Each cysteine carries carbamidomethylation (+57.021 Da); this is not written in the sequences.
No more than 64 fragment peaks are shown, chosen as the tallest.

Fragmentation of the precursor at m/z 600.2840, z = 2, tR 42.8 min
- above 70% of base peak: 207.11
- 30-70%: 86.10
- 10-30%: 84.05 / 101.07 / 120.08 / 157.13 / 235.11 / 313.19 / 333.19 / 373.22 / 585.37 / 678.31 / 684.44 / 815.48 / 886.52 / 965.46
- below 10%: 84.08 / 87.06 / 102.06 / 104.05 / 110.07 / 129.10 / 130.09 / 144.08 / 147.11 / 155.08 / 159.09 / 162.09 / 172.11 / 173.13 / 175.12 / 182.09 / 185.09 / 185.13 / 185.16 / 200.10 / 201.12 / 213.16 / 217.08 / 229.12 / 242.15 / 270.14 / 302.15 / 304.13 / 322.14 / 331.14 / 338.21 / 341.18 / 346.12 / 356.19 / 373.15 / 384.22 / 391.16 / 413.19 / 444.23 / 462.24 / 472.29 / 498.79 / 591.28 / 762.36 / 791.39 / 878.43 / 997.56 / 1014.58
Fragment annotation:
| m/z | ion |
|---|---|
| 147.11 | y(1) +K |
| 333.19 | y(2) +W |
| 462.24 | y(3) +E |
| 591.28 | y(4) +E |
| 678.31 | y(5) +S |
| 791.39 | y(6) +I |
| 878.43 | y(7) +S |
| 965.46 | y(8) +S |
| 235.11 | b(2) +SF |
| 322.14 | b(3) +S |
| 129.10 | y(1)-H2O |
| 130.09 | y(1)-NH3 |
| 444.23 | y(3)-H2O |
| 331.14 | y(5)-NH3(2+) |
| 304.13 | b(3)-H2O |
| 391.16 | b(4)-H2O |
| 207.11 | a(2) |
| 173.13 | int SI-CO |
| 201.12 | int SI |
| 217.08 | int SE |
| 346.12 | int SEE |
| 84.05 | immonium E-H2O |
| 84.08 | immonium K-NH3 |
| 86.10 | immonium L/I |
| 102.06 | immonium E |
| 120.08 | immonium F |
| 159.09 | immonium W |
Candidate peptides:
  SFSSISEEWK (prob. 99%)
Molecular formula: C54H78N12O19; Calculated mass: 1198.5506 Da; Share of listed intensity explained: 57%; Bond coverage: 8 of 9; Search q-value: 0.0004; Precursor neutral mass: 1198.553 Da; Peptide ends: one end was not made by the enzyme

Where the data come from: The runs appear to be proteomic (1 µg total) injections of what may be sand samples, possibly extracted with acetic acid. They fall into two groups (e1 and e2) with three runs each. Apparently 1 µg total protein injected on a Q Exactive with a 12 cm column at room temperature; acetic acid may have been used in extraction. Proteins were subjected to digestion with trypsin. The peptide ions were fragmented by HCD.